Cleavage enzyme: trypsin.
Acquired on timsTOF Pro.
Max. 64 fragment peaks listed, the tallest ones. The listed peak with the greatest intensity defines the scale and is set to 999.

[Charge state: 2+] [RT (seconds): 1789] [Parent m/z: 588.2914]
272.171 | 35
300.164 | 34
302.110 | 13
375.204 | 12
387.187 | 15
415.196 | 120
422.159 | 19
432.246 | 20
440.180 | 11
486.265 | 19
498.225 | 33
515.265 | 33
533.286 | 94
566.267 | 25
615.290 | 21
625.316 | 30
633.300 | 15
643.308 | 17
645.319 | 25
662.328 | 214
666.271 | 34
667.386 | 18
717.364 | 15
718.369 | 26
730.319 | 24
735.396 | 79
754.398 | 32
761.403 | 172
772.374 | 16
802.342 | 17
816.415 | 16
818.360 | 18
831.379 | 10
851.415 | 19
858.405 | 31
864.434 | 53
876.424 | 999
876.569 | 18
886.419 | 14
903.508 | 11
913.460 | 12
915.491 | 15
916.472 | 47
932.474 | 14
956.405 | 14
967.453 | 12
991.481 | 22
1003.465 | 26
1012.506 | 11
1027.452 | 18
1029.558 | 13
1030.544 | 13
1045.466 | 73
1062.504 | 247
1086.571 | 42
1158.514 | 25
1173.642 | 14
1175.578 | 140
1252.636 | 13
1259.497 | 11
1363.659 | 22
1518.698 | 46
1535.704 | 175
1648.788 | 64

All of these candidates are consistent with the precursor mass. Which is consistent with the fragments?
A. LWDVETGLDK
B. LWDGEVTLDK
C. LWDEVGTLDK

The answer is A.

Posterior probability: 99%
Assigned peaks:
- 272.171: a2
- 302.110: int(WD)
- 387.187: int(VETG)
- 415.196: b3
- 432.246: y4
- 533.286: y5
- 643.308: b5
- 645.319: y6-NH3
- 662.328: y6
- 761.403: y7
- 858.405: y8-H2O
- 876.424: y8
- 1045.466: y9-NH3
- 1062.504: y9